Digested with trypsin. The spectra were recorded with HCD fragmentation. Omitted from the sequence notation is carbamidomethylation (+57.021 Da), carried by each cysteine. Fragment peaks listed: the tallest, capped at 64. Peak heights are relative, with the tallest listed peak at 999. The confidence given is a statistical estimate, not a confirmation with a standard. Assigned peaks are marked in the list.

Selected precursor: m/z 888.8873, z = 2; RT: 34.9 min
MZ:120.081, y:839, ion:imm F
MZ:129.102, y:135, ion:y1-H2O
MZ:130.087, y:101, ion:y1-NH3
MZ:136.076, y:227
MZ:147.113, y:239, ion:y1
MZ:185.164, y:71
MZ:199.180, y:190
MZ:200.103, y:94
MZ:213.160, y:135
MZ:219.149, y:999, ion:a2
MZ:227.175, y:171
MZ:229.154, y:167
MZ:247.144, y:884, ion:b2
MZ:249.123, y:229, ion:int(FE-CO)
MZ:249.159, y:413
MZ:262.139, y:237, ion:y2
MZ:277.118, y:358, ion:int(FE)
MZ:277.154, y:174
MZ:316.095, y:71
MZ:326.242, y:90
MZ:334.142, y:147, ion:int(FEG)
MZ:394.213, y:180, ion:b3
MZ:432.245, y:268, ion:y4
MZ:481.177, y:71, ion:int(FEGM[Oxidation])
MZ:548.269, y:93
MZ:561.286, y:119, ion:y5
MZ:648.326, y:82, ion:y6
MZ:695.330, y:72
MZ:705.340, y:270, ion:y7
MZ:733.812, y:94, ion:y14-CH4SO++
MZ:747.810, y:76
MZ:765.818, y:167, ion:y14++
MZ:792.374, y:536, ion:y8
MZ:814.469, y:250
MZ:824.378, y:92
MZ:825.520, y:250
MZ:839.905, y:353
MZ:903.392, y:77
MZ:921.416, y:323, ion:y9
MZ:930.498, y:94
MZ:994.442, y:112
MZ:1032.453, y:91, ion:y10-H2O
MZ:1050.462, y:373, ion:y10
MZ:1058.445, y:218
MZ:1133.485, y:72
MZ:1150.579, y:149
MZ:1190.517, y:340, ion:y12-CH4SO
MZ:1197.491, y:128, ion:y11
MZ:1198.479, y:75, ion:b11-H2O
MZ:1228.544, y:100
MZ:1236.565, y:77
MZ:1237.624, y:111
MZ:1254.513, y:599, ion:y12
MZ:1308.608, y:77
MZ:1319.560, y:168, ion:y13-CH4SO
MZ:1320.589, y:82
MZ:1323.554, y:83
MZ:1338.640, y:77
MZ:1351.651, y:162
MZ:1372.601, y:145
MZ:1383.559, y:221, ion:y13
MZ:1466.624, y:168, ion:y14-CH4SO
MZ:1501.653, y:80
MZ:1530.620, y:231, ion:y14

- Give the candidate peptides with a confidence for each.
  FVFEGM[Oxidation]EESGSEGLDK (prob. 0.99)

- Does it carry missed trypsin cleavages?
  No site was missed.

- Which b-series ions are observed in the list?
  b2 and b3.

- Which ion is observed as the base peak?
  The m/z 219.149 peak is a2, meaning the first 2 residues (FV), charge 1+, minus CO.